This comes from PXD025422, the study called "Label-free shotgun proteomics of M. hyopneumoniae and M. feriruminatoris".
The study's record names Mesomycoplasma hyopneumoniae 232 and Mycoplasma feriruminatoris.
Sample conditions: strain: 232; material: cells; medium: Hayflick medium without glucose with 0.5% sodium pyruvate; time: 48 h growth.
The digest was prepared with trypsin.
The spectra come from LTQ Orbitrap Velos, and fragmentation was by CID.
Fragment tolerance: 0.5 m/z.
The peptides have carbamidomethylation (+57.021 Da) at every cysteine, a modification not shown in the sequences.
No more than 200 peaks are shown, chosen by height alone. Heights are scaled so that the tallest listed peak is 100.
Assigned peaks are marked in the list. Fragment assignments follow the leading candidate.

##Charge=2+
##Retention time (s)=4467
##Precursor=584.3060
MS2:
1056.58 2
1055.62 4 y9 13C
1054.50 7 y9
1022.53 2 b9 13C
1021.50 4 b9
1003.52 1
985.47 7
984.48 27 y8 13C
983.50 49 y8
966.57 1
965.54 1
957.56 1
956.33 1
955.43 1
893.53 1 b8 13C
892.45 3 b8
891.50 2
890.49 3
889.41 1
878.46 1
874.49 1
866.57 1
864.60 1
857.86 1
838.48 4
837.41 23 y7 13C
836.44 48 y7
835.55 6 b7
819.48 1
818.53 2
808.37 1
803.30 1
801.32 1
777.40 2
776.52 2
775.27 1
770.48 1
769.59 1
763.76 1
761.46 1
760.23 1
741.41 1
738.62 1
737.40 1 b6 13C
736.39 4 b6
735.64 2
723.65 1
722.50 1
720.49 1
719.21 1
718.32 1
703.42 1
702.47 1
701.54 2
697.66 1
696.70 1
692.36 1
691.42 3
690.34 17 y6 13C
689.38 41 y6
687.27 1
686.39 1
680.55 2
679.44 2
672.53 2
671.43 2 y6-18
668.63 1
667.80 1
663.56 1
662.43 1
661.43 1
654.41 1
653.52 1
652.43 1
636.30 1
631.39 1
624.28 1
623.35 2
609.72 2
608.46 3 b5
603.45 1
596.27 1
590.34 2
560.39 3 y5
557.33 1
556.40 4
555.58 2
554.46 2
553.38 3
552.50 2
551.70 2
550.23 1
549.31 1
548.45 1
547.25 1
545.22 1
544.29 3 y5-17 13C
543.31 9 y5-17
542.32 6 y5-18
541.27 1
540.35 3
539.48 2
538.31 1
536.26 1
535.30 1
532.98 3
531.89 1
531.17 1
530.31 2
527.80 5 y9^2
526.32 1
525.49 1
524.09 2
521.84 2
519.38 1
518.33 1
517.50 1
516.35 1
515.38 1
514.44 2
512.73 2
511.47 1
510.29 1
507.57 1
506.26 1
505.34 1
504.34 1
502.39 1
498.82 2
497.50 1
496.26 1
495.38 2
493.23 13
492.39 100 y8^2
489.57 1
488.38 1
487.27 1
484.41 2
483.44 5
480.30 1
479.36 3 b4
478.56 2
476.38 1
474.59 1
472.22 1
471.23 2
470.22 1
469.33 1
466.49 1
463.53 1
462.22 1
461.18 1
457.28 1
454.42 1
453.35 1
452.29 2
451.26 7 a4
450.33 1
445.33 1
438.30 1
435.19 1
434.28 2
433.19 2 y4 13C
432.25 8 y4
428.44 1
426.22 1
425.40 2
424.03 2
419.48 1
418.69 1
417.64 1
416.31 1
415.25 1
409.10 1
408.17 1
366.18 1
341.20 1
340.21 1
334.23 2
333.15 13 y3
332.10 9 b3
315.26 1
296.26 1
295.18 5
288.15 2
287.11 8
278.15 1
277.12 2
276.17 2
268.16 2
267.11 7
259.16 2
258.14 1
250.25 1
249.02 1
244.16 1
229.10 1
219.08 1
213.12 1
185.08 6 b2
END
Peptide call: LAFFEQVGEK, probability 0.99
Modifications: none
Elemental formula: C55H82N12O16
Mass error: +0.2 ppm
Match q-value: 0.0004
Protein: ABC transporter protein (mhp625, Q5ZZT2)
Taxon: Mesomycoplasma hyopneumoniae
Measured neutral mass: 1166.597 Da